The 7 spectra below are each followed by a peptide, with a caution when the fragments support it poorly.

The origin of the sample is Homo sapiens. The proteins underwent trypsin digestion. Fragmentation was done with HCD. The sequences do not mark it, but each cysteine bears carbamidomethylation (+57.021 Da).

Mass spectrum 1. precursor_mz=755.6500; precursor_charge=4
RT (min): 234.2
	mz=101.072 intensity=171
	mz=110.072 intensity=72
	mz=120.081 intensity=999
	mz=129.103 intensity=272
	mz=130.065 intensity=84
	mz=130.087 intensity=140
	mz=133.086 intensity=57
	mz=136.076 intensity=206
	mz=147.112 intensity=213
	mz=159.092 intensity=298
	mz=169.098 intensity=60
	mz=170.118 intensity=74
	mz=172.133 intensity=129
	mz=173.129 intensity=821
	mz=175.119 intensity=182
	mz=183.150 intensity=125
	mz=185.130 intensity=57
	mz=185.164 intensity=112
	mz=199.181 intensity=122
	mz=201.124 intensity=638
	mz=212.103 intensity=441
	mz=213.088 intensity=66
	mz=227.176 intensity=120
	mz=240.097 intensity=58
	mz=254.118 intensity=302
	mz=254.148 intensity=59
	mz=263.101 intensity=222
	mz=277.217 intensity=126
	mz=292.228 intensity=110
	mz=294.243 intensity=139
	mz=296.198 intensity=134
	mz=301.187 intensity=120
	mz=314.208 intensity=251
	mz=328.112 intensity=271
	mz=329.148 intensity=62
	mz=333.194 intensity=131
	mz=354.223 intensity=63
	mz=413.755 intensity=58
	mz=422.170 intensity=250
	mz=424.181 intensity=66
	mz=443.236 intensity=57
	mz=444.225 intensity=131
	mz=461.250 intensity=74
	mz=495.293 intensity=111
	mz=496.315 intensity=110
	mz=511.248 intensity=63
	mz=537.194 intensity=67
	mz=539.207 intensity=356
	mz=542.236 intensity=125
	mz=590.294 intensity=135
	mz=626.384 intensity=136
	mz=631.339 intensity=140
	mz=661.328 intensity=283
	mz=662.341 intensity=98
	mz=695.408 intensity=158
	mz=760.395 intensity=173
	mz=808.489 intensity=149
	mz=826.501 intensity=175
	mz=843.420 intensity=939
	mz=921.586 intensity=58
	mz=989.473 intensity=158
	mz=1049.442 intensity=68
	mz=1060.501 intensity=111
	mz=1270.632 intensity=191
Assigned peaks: immonium Q at 101.07, y1-H2O at 129.10, y1-NH3 at 130.09, y1 at 147.11, immonium W at 159.09, a2 at 173.13, b2 at 201.12, b3-H2O at 296.20, b3 at 314.21, internal PDD at 328.11, y2 at 333.19, internal PNPD at 424.18, y3-H2O at 443.24, y3-NH3 at 444.23, y3 at 461.25, b5-H2O at 496.32, internal PLAND at 511.25, internal PNPDD at 539.21, y4 at 590.29, y5 at 661.33, y6 at 760.40, b8-H2O at 808.49, b8 at 826.50, b9-H2O at 921.59, y8 at 989.47, y9 at 1060.50, y11 at 1270.63
Candidate: TVLLSIQALLSAPNPDDPLANDVAEQWK at M+1
P(correct): 0.85
Could also be: TVLLSIQALLSAPN(deam)PDDPLANDVAEQWK (confidence 0.05)
Elemental formula: C135H216N34O44; Matched intensity: 47%; Cleavages seen: 12 of 27; Measured neutral mass: 3018.571 Da (M+1 peak)

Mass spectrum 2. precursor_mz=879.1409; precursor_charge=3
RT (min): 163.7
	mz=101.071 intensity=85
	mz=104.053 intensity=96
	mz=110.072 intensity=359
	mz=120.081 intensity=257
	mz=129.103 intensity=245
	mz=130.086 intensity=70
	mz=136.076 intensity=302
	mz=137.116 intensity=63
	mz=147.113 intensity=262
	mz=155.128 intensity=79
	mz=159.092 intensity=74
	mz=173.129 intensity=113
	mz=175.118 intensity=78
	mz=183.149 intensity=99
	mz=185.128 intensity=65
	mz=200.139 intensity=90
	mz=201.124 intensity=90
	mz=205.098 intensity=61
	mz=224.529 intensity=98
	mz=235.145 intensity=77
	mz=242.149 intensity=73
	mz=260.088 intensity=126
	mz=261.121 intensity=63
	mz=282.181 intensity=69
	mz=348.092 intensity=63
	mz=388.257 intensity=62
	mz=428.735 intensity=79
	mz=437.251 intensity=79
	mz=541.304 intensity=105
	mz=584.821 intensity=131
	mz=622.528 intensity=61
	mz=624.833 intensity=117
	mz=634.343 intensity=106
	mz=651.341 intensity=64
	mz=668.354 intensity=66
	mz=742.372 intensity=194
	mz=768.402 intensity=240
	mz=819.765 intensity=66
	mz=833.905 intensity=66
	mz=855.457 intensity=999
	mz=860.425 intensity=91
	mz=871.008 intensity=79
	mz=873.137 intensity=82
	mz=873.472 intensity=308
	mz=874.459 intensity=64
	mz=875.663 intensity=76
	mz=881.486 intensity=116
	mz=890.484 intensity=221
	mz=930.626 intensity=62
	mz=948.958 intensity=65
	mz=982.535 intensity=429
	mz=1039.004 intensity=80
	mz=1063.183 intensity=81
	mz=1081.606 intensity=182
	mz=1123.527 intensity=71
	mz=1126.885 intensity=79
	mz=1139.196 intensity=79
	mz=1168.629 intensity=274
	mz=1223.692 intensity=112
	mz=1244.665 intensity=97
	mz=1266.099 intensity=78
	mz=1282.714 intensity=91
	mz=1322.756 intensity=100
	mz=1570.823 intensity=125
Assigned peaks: immonium Q at 101.07, immonium H at 110.07, y1-H2O at 129.10, y1-NH3 at 130.09, y1 at 147.11, internal SL-CO at 173.13, internal SL at 201.12, internal QL at 242.15, y3 at 388.26, y9 2+ at 541.30, y10 2+ at 584.82, b11-H2O 2+ at 624.83, b12-H2O 2+ at 668.35, b6 at 742.37, y6 at 768.40, b7 at 855.46, precursor-NH3 3+ at 873.14, precursor-NH3 3+ isotope at 873.47, y7 at 881.49, y16 2+ at 890.48, y8 at 982.54, y9 at 1081.61, y10 at 1168.63, b22 2+ at 1244.67
Candidate: RDEELVLPINSSLSVTLHQDQLK at M+1
P(correct): 0.90
Elemental formula: C114H192N32O39; Matched intensity: 58%; Cleavages seen: 9 of 22; Measured neutral mass: 2634.401 Da (M+1 peak)

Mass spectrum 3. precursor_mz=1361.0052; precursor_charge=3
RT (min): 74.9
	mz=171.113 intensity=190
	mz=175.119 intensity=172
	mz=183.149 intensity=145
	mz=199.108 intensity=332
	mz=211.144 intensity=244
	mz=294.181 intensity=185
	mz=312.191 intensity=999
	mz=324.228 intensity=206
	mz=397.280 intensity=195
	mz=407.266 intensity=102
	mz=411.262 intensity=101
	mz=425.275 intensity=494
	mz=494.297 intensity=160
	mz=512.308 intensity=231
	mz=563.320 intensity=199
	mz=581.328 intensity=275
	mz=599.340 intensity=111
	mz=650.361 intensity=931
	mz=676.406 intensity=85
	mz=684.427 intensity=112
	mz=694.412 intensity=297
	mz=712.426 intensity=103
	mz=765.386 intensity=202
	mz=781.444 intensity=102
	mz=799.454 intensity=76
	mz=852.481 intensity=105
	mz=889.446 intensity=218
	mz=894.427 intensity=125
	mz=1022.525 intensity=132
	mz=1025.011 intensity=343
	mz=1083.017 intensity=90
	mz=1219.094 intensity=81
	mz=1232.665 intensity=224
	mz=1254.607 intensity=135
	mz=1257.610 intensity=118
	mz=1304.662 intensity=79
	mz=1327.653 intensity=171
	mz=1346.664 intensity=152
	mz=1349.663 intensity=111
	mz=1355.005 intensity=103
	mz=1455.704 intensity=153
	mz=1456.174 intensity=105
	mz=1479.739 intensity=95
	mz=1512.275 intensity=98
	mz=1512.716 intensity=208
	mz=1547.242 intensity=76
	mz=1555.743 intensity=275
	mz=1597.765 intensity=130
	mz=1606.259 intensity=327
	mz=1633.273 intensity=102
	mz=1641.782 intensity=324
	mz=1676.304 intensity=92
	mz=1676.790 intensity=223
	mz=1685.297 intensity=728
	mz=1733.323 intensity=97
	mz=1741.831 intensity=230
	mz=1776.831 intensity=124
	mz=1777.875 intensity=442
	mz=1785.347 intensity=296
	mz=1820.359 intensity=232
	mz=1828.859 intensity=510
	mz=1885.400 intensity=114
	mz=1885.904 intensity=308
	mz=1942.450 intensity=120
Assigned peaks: a2 at 171.11, y1 at 175.12, internal PL-CO at 183.15, b2 at 199.11, internal PL at 211.14, b3-H2O at 294.18, b3 at 312.19, internal PLL at 324.23, a4 at 397.28, b4-H2O at 407.27, internal PLLS at 411.26, b4 at 425.28, b5-H2O at 494.30, b5 at 512.31, b6-H2O at 581.33, b6 at 599.34, y5 at 650.36, a7 at 684.43, b7-H2O at 694.41, b7 at 712.43, y6 at 765.39, b8-H2O at 781.44, b8 at 799.45, b9-H2O at 852.48, y15 2+ at 889.45, y7 at 894.43, y8 at 1022.53, y17 2+ at 1025.01, y20 2+ at 1219.09, y10 at 1232.67, y21 2+ at 1254.61, precursor-H2O 3+ at 1355.01, y12 at 1479.74, y27 2+ at 1555.74, y28-NH3 2+ at 1597.77, y28 2+ at 1606.26, y29-NH3 2+ at 1633.27, y29 2+ at 1641.78, y30-H2O 2+ at 1676.30, y30-NH3 2+ at 1676.79, y30 2+ at 1685.30, y31-NH3 2+ at 1733.32, y31 2+ at 1741.83, y32-NH3 2+ at 1776.83, y15 at 1777.88, y32 2+ at 1785.35, y33-NH3 2+ at 1820.36, y33 2+ at 1828.86, y34 2+ at 1885.40, y34 2+ isotope at 1885.90
Candidate: TPLLSSLSATSNNSTVACIDRN(deam)GLQSCPIKEDSFLQR
P(correct): 0.95
Elemental formula: C170H282N50O62S2; Precursor mass error: +1.1 ppm; Matched intensity: 87%; Cleavages seen: 20 of 36; Measured neutral mass: 4079.994 Da

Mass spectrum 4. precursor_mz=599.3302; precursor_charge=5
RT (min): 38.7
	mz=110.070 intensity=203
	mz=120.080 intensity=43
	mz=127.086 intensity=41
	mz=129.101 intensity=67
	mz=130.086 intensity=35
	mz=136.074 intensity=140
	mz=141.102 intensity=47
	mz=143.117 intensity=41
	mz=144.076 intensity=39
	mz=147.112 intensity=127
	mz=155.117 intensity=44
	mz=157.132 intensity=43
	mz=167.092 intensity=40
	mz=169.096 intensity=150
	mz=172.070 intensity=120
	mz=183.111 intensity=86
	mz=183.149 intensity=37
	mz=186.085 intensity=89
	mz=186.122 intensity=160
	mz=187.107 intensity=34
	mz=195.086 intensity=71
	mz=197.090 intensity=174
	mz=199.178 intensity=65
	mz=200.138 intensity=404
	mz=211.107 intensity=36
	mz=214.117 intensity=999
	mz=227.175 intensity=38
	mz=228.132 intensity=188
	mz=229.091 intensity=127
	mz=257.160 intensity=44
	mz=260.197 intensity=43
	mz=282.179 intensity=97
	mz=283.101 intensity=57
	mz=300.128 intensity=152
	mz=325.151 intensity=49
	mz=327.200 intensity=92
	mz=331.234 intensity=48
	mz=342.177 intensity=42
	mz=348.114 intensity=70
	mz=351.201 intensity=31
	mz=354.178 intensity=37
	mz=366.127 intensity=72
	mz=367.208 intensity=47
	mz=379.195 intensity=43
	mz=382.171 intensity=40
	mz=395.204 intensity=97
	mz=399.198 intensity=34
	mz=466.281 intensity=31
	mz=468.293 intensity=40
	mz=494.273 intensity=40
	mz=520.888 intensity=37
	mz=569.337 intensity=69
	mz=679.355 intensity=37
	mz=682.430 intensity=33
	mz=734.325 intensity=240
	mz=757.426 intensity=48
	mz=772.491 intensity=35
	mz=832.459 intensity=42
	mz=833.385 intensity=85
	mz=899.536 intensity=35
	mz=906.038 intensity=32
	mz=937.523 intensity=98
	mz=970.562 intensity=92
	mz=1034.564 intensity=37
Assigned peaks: immonium H at 110.07, y1-H2O at 129.10, y1-NH3 at 130.09, y1 at 147.11, internal GGA at 186.09, a2 at 186.12, b2-NH3 at 197.09, b2 at 214.12, internal GAV at 228.13, internal NGG at 229.09, y2 at 260.20, internal NGGA at 300.13, b3 at 327.20, y3 at 331.23, internal NIN at 342.18, internal SLGH at 395.20, internal NING at 399.20, y4 at 468.29, y5 at 569.34, y6 at 682.43, y16 2+ at 832.46, y18 2+ at 937.52, y20 2+ at 1034.56
Candidate: VNINGGAVSLGHPIGM(ox)SGARIVGHLTHALK
P(correct): 0.90
Elemental formula: C130H218N42O37S; Precursor mass error: -1.4 ppm; Matched intensity: 52%; Cleavages seen: 11 of 29; Measured neutral mass: 2991.615 Da

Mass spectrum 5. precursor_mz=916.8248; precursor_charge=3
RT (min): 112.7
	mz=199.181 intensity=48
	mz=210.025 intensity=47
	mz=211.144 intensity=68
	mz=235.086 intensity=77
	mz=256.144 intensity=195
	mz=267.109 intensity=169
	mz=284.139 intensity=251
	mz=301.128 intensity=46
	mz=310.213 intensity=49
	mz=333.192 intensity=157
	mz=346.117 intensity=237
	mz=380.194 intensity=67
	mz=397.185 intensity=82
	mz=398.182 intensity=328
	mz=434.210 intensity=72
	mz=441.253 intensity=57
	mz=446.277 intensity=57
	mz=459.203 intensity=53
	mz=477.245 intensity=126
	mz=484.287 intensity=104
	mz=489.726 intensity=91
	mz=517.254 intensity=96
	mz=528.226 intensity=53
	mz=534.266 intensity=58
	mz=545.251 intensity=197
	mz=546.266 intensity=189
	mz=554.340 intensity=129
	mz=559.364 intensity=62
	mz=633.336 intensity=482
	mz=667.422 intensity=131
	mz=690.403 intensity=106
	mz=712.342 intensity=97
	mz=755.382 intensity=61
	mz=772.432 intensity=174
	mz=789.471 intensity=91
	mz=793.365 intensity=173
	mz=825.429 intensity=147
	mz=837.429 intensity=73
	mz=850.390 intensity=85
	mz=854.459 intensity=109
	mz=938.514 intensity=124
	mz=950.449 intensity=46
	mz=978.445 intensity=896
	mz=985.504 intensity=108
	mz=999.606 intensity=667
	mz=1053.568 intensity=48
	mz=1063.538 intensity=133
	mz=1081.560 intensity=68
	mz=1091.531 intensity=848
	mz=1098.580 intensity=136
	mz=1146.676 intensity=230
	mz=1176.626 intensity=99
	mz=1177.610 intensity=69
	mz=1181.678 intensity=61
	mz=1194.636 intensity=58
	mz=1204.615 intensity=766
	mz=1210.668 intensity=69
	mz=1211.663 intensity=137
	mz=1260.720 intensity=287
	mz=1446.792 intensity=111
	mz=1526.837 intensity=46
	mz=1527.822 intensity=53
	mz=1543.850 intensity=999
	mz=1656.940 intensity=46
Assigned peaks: internal PI at 211.14, internal PW-CO at 256.14, b2 at 267.11, internal PW at 284.14, internal WN at 301.13, internal PLV at 310.21, y2 at 333.19, internal CGQ at 346.12, b7 2+ at 397.19, internal PWN at 398.18, internal PLVM at 441.25, y3 at 446.28, internal CGQI at 459.20, b4 at 477.25, b9 2+ at 489.73, b5 at 534.27, internal PWNF at 545.25, b10 2+ at 546.27, internal PLVML at 554.34, y4 at 559.36, b6 at 633.34, internal PLVMLI at 667.42, y5 at 690.40, y12 2+ at 772.43, y6 at 789.47, b7 at 793.37, b8 at 850.39, a9 at 950.45, b9 at 978.45, y8 at 999.61, a10 at 1063.54, b10 at 1091.53, y9 at 1146.68, a11 at 1176.63, b11 at 1204.62, y10 at 1260.72, y11 at 1446.79, y12-NH3 at 1526.84, y12 at 1543.85, y13 at 1656.94
Candidate: HEPIGVCGQIIPWNFPLVMLIWK at M+1
P(correct): 0.90
Elemental formula: C132H199N31O29S2; Matched intensity: 82%; Cleavages seen: 18 of 22; Measured neutral mass: 2747.453 Da (M+1 peak)

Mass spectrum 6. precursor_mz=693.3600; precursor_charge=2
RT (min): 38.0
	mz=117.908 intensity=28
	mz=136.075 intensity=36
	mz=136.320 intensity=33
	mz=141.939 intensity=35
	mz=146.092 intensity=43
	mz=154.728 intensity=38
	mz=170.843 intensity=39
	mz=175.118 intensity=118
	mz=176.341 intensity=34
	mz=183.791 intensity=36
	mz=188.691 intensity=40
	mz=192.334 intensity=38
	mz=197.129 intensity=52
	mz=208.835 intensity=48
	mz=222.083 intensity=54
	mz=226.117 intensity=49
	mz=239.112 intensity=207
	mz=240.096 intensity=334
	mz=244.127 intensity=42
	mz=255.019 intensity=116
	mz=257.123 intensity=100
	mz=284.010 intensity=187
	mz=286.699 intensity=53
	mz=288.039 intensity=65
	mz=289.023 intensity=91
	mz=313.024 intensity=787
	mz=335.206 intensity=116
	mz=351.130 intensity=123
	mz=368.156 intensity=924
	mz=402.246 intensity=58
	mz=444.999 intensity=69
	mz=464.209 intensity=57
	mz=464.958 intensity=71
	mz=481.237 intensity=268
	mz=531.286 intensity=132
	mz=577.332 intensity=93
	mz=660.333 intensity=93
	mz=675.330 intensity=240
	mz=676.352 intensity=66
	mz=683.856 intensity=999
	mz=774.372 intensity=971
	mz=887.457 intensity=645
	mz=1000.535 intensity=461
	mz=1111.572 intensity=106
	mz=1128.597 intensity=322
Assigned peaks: y1 at 175.12, b2-H2O at 239.11, b2-NH3 at 240.10, b2 at 257.12, b3-NH3 at 368.16, y3 at 402.25, b4-NH3 at 481.24, y4 at 531.29, y5 at 660.33, precursor-H2O 2+ at 683.86, y6 at 774.37, y7 at 887.46, y8 at 1000.54, y9-NH3 at 1111.57, y9 at 1128.60
Candidate: QQQLLNEENLR at M+1
P(correct): 0.90
Elemental formula: C57H97N19O21; Matched intensity: 67%; Cleavages seen: 8 of 10; Measured neutral mass: 1384.705 Da (M+1 peak)

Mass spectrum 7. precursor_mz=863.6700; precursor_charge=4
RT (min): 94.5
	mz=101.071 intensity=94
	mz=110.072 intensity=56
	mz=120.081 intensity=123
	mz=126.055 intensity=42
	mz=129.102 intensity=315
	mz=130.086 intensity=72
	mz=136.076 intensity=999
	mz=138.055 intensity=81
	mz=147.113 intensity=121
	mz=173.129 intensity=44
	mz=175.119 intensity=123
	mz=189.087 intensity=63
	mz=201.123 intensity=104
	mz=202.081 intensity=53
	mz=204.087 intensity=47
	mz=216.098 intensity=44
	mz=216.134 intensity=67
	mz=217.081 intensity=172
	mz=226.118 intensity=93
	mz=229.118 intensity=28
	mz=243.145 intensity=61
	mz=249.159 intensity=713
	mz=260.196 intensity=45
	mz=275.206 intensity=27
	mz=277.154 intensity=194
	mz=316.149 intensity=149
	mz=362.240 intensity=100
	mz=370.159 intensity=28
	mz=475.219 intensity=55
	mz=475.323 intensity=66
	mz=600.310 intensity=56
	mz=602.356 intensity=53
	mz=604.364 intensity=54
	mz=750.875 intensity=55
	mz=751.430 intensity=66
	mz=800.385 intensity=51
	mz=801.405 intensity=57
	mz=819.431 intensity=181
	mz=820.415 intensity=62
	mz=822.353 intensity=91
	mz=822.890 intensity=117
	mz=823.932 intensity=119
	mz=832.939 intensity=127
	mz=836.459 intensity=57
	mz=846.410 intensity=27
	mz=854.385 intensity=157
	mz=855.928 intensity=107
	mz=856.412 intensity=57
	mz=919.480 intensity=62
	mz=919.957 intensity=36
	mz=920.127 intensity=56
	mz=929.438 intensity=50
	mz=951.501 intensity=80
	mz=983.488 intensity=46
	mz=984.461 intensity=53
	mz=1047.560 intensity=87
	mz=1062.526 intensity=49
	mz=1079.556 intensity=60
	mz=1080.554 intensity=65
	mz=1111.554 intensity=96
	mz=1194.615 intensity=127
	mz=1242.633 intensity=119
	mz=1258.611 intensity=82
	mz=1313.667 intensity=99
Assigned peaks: immonium Q at 101.07, immonium F at 120.08, y1-H2O at 129.10, y1-NH3 at 130.09, immonium Y at 136.08, y1 at 147.11, internal LS-CO at 173.13, internal SE-CO at 189.09, internal LS at 201.12, internal SN at 202.08, internal SQ at 216.10, internal SK at 216.13, internal SE at 217.08, internal EV at 229.12, internal NK at 243.15, a2 at 249.16, y2 at 275.21, b2 at 277.15, internal SEV at 316.15, y3 at 362.24, b4-H2O at 475.22, y4 at 475.32, y5 at 604.36, y6 at 751.43, y14-NH3 2+ at 820.42, y16 2+ at 929.44, y8 at 951.50, y9-NH3 at 1062.53, y9 at 1079.56, y9 isotope at 1080.55, y10 at 1242.63, y11 at 1313.67
Candidate: YLSEVASGDNKQTTVSNSQQAYQEAFEISKK at M+1
P(correct): 0.40
Could also be: YLSEVASGDN(deam)KQTTVSNSQQAYQEAFEISKK (confidence 0.20); YLSEVASGDNKQ(deam)TTVSNSQQAYQEAFEISKK (confidence 0.15); another sequence or form (confidence 0.25)
Measured neutral mass: 3450.651 Da (M+1 peak)